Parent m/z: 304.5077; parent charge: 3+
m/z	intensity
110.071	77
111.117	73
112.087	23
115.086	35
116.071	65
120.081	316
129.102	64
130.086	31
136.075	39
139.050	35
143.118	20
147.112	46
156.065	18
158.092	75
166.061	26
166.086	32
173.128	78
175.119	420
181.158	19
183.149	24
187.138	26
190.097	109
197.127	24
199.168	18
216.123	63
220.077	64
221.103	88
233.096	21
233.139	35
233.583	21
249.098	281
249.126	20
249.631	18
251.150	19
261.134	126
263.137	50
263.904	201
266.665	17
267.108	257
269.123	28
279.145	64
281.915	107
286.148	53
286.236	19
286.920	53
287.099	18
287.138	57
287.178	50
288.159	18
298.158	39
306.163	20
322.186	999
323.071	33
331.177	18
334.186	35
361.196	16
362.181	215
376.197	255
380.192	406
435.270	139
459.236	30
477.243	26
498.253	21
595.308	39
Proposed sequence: EHIPLFR (confidence 99%)
PTMs: none; Elemental formula: C43H66N12O10; Calculated mass: 910.5025 Da; Precursor mass error: -1.3 ppm; Intensity explained: 58%; Backbone bonds with an ion: 5 of 6; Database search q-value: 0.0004; Measured neutral mass: 910.501 Da
Matched peaks: 175.119 (y1); 322.186 (y2); 435.270 (y3); 266.665 (y4²⁺); 267.108 (b2); 380.192 (b3); 477.243 (b4); 158.092 (y1-NH3); 249.098 (b2-H2O); 362.181 (b3-H2O); 459.236 (b4-H2O); 251.150 (int HI); 110.071 (immonium H); 112.087 (immonium R-NH3); 120.081 (immonium F)

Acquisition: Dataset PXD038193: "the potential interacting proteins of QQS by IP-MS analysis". The sample comes from Arabidopsis thaliana. The study looks for proteins that interact with QQS in Arabidopsis anthers at flower stages 12-15. Anthers from plants overexpressing tagged QQS (35S:QQS-Flag or 35S:QQS-GFP) and from wild type were immunoprecipitated with anti-FLAG or anti-GFP and analysed by MS. Wild type serves as the background control for each tag. Proteins were cut into peptides with trypsin. Fragmentation was carried out by HCD, with LTQ as the instrument.